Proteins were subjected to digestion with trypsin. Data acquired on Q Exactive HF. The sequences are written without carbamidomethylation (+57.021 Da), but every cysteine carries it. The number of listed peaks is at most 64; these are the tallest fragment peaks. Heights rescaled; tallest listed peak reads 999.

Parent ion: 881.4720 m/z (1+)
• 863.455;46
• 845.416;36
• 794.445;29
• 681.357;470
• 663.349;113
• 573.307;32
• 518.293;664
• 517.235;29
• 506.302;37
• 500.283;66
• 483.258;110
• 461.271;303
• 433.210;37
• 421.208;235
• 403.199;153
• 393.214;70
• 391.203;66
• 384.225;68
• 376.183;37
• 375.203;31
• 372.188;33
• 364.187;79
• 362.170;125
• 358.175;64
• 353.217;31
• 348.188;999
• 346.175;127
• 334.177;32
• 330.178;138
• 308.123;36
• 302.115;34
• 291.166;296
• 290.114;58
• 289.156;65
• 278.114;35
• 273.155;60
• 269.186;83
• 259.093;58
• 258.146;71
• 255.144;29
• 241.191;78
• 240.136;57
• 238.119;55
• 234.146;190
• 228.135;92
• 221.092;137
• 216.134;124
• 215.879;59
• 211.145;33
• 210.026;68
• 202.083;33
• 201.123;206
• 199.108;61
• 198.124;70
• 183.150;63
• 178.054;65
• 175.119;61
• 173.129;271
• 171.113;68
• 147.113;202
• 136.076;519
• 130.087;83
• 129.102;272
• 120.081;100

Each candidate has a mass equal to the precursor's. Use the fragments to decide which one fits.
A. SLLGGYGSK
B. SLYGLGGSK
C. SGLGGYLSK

B; SLYGLGGSK. How many b and y ions does each candidate match? 6 for A, 11 for B and 5 for C.

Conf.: confident, 99%
Peak assignments: 129.102 y(1)-H2O; 136.076 Y immonium; 147.113 y(1); 171.113 GL internal; 173.129 a(2); 201.123 b(2); 202.083 GGS internal; 216.134 y(2)-H2O; 221.092 YG internal; 228.135 GLG internal; 234.146 y(2); 273.155 y(3)-H2O; 291.166 y(3); 330.178 y(4)-H2O; 334.177 LYG internal; 348.188 y(4); 364.187 b(3); 393.214 a(4); 403.199 b(4)-H2O; 421.208 b(4); 461.271 y(5); 500.283 y(6)-H2O; 518.293 y(6); 573.307 b(6)-H2O; 663.349 y(7)-H2O; 681.357 y(7); 794.445 y(8); 863.455 precursor-H2O